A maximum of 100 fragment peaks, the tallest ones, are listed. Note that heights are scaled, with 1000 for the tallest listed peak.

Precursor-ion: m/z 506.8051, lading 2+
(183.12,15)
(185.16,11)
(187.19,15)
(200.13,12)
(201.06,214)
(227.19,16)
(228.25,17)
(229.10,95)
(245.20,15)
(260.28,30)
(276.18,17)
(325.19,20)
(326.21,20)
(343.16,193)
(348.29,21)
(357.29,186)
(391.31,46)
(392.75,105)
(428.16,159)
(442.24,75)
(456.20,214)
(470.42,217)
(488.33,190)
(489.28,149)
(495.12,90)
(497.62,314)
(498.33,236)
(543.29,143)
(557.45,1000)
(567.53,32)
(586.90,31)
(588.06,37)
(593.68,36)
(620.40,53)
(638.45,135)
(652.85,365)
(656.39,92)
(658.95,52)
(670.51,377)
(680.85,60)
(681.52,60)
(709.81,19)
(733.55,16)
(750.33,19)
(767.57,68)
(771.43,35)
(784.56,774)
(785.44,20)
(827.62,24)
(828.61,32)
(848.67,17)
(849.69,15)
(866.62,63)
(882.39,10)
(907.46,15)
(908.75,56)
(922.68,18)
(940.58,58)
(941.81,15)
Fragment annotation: 260.28 y2 +LK; 357.29 y3 +P; 470.42 y4 +L; 557.45 y5 +S; 670.51 y6 +I; 784.56 y7 +N; 392.75 y7^2; 229.10 b2 +DL; 343.16 b3 +N; 456.20 b4 +I; 543.29 b5 +S; 656.39 b6 +L; 866.62 b8 +PL; 767.57 y7-NH3; 325.19 b3-H2O; 638.45 b6-H2O; 201.06 a2; 497.62 precursor-H2O^2; 785.44 y7 M+1
Candidates, best first:
1. DLNISLPLK | very high
Molecular formula: C46H81N11O14 | Calculated monoisotopic mass: 1011.5964 Da | Precursor error: -0.8 ppm | Intensity explained: 66% | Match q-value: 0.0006 | Protein match: ABC transporter, substrate-binding protein (NWMN_0173, A0A0H3KDN6) | Residues: 28-36 | Protein's organism: Staphylococcus aureus | Observed mass: 1011.596 Da

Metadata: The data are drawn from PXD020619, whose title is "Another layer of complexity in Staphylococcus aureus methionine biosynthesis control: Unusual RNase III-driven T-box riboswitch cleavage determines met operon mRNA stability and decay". Sample source (organism): Staphylococcus aureus subsp. aureus str. Newman. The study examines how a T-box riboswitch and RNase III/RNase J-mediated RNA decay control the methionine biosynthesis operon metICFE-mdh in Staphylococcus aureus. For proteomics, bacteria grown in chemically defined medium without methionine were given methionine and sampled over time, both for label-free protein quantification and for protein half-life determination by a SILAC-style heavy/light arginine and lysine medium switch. Sample conditions: strain: Newman; material: cells; medium: chemically defined medium without methionine; treatment: methionine addition after methionine deprivation; dose: 10 mM methionine. The digest was prepared with trypsin. Fragment m/z values are accurate only to about 0.5.